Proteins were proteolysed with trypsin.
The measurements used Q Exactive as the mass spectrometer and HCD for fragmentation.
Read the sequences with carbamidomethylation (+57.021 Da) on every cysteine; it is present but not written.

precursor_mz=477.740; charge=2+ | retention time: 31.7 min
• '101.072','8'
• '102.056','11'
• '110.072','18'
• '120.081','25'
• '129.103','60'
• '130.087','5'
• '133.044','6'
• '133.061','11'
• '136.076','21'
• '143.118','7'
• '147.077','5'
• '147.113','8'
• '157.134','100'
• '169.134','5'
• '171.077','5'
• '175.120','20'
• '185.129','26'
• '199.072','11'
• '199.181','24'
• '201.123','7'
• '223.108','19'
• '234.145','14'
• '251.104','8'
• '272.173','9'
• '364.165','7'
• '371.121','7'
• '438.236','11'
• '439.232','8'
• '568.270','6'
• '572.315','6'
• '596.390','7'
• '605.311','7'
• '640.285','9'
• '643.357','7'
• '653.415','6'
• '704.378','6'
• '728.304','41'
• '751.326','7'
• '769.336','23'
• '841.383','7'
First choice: IICETYR
Confidence in the match: 0.99
Calculated mass: 953.4641 Da; Matched intensity: 24%; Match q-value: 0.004; Residues whose order the peaks leave open: T5-Y6
Fragment annotation: Imm-E 102.06, Imm-C(cam) 133.04, Imm-Y 136.08, y1 175.12, a2 199.18, y3 439.23, y4 568.27, y5 728.30, y6 841.38